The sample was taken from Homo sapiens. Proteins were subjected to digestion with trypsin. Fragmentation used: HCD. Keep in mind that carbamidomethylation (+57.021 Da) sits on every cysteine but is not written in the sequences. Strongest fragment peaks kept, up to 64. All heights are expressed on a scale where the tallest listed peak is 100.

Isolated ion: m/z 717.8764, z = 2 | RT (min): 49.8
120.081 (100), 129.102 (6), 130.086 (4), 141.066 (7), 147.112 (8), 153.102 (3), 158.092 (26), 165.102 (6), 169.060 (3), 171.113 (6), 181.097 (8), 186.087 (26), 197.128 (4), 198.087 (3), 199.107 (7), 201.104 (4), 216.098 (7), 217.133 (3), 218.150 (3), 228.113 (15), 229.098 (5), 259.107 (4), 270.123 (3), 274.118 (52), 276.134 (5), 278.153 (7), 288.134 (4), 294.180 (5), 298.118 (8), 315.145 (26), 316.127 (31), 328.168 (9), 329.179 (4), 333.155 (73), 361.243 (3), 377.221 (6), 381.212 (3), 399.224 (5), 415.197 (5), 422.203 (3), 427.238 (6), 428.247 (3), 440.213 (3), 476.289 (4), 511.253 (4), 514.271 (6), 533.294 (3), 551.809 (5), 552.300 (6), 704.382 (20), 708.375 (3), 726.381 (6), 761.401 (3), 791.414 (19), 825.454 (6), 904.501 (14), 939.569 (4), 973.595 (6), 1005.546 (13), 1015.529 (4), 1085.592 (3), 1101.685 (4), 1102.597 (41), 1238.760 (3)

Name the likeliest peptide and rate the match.
NAFPTLSPMVVMK, 99%

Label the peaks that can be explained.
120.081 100 Imm-F
129.102 6 y1-H2O
130.086 4 y1-NH3
141.066 7 ?
147.112 8 y1
153.102 3 ?
158.092 26 a2
165.102 6 ?
169.060 3 b2-NH3
171.113 6 int(PT-CO)
181.097 8 int(PT-H2O)
186.087 26 b2
197.128 4 ?
198.087 3 ?
199.107 7 int(PT)
201.104 4 int(PM-CO)
216.098 7 ?
217.133 3 ?
218.150 3 ?
228.113 15 ?
229.098 5 int(PM)
259.107 4 ?
270.123 3 ?
274.118 52 ?
276.134 5 ?
278.153 7 y2
288.134 4 ?
294.180 5 ?
298.118 8 ?
315.145 26 b3-H2O
316.127 31 b3-NH3
328.168 9 int(PMV)
329.179 4 ?
333.155 73 b3
361.243 3 ?
377.221 6 y3
381.212 3 ?
399.224 5 int(PTLS)
415.197 5 int(SPMV)
422.203 3 ?
427.238 6 int(PMVV)
428.247 3 ?
440.213 3 ?
476.289 4 y4
511.253 4 ?
514.271 6 ?
533.294 3 ?
551.809 5 ?
552.300 6 ?
704.382 20 y6
708.375 3 ?
726.381 6 ?
761.401 3 ?
791.414 19 y7
825.454 6 ?
904.501 14 y8
939.569 4 ?
973.595 6 ?
1005.546 13 y9
1015.529 4 ?
1085.592 3 ?
1101.685 4 ?
1102.597 41 y10
1238.760 3 ?

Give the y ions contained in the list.
y1, y2, y3, y4, y6, y7, y8, y9 and y10.